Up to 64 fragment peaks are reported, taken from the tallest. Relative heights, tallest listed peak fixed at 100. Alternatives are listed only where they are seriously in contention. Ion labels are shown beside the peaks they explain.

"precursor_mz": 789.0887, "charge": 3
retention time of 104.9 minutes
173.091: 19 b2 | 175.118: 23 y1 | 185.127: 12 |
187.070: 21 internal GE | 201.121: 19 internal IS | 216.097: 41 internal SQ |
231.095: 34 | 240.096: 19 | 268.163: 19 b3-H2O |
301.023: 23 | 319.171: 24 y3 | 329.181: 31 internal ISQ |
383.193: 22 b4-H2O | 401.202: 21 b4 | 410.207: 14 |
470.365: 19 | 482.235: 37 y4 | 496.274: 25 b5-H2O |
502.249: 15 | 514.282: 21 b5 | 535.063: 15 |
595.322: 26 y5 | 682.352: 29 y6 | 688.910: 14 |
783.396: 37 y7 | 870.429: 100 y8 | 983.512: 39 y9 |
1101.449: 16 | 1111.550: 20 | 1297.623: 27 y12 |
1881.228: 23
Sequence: ATIDLISQILGEQLSTSIYSGR (0.99)
Molecular formula: C103H173N27O36; Calculated monoisotopic mass: 2364.2537 Da; Precursor mass error: -4.0 ppm; Matched intensity: 72%; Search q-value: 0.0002

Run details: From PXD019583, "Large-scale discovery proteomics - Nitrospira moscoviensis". Sampled organism(s): Nitrospira moscoviensis. Recorded for this sample: run type: fraction series; strain: M-1; genome: NZ_CP011801.1; material: cells; medium: NOB mineral salts medium with nitrite; setting: membrane bioreactor, steady state; extract: soluble protein fraction, high pH reversed-phase fractionated; fraction: high pH fraction 2. Peptides were produced with trypsin as the protease. The experiment used Q Exactive as its mass spectrometer.